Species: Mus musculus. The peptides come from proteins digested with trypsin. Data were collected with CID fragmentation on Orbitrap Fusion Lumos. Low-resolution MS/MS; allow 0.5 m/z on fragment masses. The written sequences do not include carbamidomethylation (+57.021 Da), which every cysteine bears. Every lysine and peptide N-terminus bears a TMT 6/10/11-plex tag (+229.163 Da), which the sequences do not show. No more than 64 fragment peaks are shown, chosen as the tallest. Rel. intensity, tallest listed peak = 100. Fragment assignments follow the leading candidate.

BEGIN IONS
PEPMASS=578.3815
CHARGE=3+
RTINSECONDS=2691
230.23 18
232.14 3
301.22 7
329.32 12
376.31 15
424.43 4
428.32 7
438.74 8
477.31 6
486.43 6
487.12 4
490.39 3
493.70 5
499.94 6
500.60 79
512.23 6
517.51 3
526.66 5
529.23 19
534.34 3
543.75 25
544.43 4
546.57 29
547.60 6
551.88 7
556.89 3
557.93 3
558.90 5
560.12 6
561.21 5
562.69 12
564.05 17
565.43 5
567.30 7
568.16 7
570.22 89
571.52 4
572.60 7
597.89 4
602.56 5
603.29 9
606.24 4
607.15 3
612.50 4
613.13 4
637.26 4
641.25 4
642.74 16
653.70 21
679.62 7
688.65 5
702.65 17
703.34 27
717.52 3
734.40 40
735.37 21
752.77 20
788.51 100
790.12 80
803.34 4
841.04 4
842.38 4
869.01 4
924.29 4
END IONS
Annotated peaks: 376.31 (y1 +K) | 637.26 (y4 +GGF) | 734.40 (y5 +P) | 546.57 (y6++ +K) | 603.29 (y7++ +I) | 653.70 (y8++ +T) | 703.34 (y9++ +V) | 329.32 (b1 +V) | 428.32 (b2 +V) | 529.23 (b3 +T) | 500.60 (b5++ +IK) | 679.62 (b9++) | 301.22 (a1) | 735.37 (y5 iso1)
Candidates:
- VVTIKPGGFK (very high)
Calculated monoisotopic mass: 1732.1220 Da; Mass error: +0.4 ppm; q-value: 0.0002; Taxon: Mus musculus; Observed mass: 1732.123 Da; Residues the ladder does not order: G7-F9